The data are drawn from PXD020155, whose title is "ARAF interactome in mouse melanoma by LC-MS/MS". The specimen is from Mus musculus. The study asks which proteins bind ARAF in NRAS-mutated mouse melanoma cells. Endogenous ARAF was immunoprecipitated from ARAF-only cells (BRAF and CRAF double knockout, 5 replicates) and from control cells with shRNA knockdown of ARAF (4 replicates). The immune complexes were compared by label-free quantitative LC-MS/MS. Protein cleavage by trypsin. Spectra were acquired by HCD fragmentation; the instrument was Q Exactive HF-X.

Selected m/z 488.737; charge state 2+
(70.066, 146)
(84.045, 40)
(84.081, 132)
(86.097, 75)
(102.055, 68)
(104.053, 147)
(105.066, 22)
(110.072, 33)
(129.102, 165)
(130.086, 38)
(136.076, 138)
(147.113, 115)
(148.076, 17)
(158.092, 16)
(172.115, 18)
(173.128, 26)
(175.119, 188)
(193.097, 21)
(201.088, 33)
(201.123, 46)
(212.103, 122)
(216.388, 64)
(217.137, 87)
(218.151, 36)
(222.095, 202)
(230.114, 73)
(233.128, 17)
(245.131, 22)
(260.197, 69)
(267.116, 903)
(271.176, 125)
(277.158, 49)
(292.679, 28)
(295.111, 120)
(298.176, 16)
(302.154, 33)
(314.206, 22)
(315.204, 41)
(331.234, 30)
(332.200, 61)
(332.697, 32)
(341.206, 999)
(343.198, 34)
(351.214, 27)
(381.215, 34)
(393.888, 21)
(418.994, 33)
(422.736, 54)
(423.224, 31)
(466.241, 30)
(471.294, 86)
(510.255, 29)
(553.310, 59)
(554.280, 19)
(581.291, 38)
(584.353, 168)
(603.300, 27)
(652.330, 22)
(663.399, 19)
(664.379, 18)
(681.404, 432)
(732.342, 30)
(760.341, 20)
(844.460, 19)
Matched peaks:
y1	175.119
y3	466.241
y4	603.300
y4++	302.154
y5	732.342
b2	245.131
y1-NH3	158.092
a2	217.137
immonium E-H2O	84.045
immonium L/I	86.097
immonium E	102.055
immonium M	104.053
immonium H	110.072
immonium Y	136.076
Call: MLEHYQR
Estimated probability: 90%
PTMs: none | Elemental formula: C42H65N13O12S | Monoisotopic mass: 975.4596 Da | Intensity explained: 16% | Backbone bonds with an ion: 4 of 6 | Neutral mass: 975.459 Da